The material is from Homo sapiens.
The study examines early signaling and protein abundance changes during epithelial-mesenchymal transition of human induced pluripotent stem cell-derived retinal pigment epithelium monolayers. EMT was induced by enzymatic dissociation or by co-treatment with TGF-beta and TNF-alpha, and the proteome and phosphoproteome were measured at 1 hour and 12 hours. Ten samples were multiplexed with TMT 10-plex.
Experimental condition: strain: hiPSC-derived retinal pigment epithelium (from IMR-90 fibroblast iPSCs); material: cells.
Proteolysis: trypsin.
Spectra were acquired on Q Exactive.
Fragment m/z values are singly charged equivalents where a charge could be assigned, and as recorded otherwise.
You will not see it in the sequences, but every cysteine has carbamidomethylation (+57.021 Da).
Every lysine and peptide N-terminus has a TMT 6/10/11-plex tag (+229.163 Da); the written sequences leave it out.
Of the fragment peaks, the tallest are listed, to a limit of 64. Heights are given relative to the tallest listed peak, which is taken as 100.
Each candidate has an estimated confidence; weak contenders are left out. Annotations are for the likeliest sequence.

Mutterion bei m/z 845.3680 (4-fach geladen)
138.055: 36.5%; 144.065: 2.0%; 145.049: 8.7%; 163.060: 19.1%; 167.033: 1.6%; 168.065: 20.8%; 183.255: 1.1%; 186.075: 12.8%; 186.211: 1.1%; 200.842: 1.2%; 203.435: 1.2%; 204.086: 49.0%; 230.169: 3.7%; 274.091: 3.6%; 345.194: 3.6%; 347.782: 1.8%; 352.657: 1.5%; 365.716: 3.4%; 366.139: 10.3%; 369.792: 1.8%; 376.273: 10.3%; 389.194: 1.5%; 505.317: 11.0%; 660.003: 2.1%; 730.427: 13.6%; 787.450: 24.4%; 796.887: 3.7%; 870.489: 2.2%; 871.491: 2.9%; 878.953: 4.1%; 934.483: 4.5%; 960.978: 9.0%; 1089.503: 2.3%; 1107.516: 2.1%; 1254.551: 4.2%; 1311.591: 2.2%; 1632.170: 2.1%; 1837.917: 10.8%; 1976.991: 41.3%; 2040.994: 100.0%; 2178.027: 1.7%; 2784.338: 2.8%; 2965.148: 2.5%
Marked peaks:
m/z 138.055: ox HexNAc fragment
m/z 144.065: ox HexNAc fragment
m/z 168.065: ox HexNAc-2H2O
m/z 186.075: ox HexNAc-H2O
m/z 204.086: ox HexNAc
m/z 230.169: whole tag
m/z 345.194: b1
m/z 365.716: y4²⁺
m/z 366.139: ox HexHexNAc
m/z 376.273: y1
m/z 505.317: y2
m/z 730.427: y4
m/z 787.450: y5
m/z 870.489: y6-CH4SO
m/z 934.483: y6
m/z 1837.917: Y0
m/z 2040.994: Y1
Possible peptides:
1. DVN[Glycan:HexNAc2Hex7]CSVM[Oxidation]GPQEK | high
Modifications: an N-glycan of composition HexNAc2Hex7 on N3 and oxidation on M7; Chemical formula: C128[13C]8H226N20[15N]2O71S2; Matched intensity: 71%; Cleavages seen: 6 of 11; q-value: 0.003; From protein: Dipeptidyl peptidase 1 (CTSC, P53634); Protein's organism: Homo sapiens; Neutral mass: 3377.443 Da; Residues whose order the peaks leave open: V2-V6, P9-Q10